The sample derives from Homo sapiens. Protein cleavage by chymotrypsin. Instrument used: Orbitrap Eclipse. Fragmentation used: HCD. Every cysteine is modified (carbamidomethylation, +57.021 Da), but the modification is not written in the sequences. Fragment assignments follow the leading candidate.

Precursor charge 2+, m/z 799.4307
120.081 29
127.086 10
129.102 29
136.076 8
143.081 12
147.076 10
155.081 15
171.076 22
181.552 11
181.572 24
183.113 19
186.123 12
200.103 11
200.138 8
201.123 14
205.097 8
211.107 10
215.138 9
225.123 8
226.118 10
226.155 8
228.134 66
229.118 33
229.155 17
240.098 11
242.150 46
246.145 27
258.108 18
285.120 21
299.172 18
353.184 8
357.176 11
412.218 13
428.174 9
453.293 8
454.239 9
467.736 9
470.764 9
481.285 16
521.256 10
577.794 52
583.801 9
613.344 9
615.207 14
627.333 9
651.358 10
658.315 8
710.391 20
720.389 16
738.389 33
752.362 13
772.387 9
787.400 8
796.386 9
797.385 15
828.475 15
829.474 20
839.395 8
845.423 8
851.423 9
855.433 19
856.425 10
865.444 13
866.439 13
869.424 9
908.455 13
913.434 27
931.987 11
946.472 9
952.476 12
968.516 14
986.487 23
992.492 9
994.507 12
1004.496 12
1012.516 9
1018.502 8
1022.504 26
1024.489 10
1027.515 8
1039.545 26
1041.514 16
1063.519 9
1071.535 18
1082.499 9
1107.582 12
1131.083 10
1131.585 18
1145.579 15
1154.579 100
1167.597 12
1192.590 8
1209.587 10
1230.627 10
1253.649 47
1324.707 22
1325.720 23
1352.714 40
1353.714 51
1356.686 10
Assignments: 246.15: y2, 242.15: b2, 357.18: b3, 855.43: b7, 968.52: b8, 1039.55: b9, 1154.58: b10, 577.79: b10++, 1253.65: b11, 627.33: b11++, 1352.71: b12, 228.13: y2-H2O, 229.12: y2-NH3, 225.12: b2-NH3, 1353.71: b12 iso1
Peptide call: LQDVRQDLADVVQV
Estimated confidence: 99%
Alternative assignments: none
PTMs: none
Chemical formula: C68H116N20O24
Error: -0.2 ppm
Matched intensity: 33%
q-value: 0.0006
Protein: Cytoplasmic dynein 1 heavy chain 1 (DYNC1H1, Q14204)
Species: Homo sapiens
Measured neutral mass: 1596.847 Da
Specificity: one end was not made by the enzyme
Residues whose order the peaks leave open: L1-Q2, V4-D7, Q13-V14